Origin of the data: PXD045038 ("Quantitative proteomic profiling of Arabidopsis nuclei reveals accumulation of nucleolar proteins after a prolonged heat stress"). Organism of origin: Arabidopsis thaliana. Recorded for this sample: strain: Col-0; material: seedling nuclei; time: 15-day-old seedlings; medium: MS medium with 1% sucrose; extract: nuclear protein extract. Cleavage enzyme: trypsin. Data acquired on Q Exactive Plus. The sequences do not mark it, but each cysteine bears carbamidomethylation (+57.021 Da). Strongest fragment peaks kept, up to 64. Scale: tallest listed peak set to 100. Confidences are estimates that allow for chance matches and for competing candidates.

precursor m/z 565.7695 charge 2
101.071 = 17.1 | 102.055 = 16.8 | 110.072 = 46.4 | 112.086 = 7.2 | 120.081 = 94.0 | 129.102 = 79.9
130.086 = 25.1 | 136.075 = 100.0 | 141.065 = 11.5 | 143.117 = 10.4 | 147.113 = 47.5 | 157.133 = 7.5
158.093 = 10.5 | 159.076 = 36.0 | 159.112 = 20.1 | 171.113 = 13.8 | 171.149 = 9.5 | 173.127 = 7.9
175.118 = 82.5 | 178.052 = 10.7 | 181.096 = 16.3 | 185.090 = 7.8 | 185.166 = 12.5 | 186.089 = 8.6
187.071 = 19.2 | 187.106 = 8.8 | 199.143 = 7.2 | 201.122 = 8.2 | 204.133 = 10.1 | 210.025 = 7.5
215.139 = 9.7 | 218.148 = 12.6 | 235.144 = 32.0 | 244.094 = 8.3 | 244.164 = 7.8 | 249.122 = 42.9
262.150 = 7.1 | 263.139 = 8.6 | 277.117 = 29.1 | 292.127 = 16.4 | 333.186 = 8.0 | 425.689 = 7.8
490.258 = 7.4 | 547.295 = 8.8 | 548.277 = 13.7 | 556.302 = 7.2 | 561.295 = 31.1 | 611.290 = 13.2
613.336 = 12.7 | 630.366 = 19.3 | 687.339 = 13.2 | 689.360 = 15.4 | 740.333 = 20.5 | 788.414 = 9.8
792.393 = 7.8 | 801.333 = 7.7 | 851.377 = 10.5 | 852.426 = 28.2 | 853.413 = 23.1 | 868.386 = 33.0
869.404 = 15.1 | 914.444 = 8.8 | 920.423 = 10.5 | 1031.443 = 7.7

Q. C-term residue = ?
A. Arginine, i.e. R.

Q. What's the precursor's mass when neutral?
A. The expression (m/z − 1.00728) × 2 evaluates to 1129.524 Da.

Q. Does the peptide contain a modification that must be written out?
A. No, there is none to report.

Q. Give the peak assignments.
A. 101.071 immonium Q, 102.055 immonium E, 112.086 immonium R-NH3, 136.075 immonium Y, 158.093 y1-NH3, 175.118 y1, 235.144 a2, 263.139 b2, 425.689 y6-H2O++, 611.290 y4, 740.333 y5, 851.377 y6-NH3, 868.386 y6, 1031.443 y7

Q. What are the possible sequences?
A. VYQEYCIR 98%

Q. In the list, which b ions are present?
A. b2.

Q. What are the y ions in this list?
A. y1, y4, y5, y6 and y7.

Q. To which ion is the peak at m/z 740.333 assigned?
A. For m/z 740.333, the assignment is y5: the last 5 residues (EYCIR), charge 1+.

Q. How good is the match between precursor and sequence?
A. +1.6 ppm, based on a calculated m/z of 565.7686.